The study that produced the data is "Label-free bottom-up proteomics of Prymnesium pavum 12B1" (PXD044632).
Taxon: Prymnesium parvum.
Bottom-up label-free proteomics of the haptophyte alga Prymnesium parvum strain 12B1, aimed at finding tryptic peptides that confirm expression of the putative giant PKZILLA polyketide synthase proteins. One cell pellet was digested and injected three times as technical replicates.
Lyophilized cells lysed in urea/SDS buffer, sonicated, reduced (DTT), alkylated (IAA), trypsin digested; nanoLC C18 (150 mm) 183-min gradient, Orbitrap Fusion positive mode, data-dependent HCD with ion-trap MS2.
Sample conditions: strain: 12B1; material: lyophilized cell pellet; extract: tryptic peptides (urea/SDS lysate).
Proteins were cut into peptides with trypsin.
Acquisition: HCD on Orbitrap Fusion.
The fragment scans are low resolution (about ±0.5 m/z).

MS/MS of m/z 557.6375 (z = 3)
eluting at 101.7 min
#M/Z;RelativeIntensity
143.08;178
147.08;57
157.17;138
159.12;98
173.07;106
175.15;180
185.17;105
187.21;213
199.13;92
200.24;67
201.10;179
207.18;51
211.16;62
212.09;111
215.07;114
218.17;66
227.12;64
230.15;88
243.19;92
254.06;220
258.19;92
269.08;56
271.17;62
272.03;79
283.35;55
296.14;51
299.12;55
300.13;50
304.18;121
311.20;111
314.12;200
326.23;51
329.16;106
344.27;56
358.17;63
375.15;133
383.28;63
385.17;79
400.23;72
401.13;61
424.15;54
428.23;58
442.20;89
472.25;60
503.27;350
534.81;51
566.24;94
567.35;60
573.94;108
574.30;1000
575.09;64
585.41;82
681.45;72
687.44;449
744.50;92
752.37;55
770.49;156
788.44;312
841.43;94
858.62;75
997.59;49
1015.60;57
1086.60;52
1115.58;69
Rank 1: ASLEALAGGLTLAQAER (99%)
Modifications: none
Molecular formula: C71H123N21O25
Backbone bonds with an ion: 14 of 16
Protein match: Adenylosuccinate lyase (AB1Y20_004926, A0AB34IXG3)
Residues: 67-83
What each peak is: y1 at 175.15; y2 at 304.18; y3 at 375.15; y4 at 503.27; y5 at 574.30; y6 at 687.44; y6(2+) at 344.27; y7 at 788.44; y10 at 1015.60; y11 at 1086.60; b2 at 159.12; b3 at 272.03; b4(2+) at 201.10; b5 at 472.25; b6 at 585.41; b9 at 770.49; y1-H2O at 157.17; y3-NH3 at 358.17; y10-H2O at 997.59; y11-H2O(2+) at 534.81; b4-H2O at 383.28; b9-H2O at 752.37; b10(2+) or y8-H2O(2+) at 442.20